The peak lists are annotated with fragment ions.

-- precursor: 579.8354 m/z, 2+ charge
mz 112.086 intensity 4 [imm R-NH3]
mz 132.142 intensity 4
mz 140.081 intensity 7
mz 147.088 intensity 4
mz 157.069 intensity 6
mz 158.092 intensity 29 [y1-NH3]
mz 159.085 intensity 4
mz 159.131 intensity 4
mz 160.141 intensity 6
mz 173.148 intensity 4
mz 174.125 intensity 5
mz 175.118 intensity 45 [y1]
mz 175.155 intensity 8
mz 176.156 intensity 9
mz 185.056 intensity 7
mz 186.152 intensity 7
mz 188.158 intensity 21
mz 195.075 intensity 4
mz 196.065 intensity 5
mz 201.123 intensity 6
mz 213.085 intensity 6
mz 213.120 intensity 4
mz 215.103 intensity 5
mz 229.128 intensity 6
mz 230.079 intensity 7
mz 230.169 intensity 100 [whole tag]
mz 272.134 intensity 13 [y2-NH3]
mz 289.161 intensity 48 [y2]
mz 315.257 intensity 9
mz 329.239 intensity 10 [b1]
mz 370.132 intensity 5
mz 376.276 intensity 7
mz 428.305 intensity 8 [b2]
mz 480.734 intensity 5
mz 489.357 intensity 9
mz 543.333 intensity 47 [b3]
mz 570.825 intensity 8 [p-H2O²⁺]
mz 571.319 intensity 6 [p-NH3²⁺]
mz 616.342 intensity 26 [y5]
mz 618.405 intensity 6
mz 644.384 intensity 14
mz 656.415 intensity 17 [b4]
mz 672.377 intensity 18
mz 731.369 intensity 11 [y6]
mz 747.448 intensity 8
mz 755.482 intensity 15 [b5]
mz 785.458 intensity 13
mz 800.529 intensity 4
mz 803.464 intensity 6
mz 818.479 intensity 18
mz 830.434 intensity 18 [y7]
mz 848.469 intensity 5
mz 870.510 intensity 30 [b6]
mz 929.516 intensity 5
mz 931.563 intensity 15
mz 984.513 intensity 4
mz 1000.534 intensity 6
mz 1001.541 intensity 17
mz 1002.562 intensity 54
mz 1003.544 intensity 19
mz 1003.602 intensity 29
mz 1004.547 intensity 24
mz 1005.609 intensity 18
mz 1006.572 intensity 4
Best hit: [TMT6plex]-VVDLVDNR
Reliability: firm
Modifications: a TMT 6/10/11-plex tag on the N-terminus | Calculated monoisotopic mass: 1157.6607 Da | Mass error: -3.9 ppm | Explained intensity: 49% | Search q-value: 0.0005 | Precursor neutral mass: 1157.656 Da

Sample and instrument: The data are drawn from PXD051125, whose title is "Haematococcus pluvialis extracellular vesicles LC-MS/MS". Recorded for this sample: organism: Haematococcus pluvialis; material: extracellular vesicles from culture medium; treatment: high light (350 µmol/m2/s) and sodium acetate (45 mM) stress; extract: exosome protein extraction kit, tryptic peptides; method: TMT labelling, HPLC fractionation, LC-MS/MS. Protein cleavage by trypsin.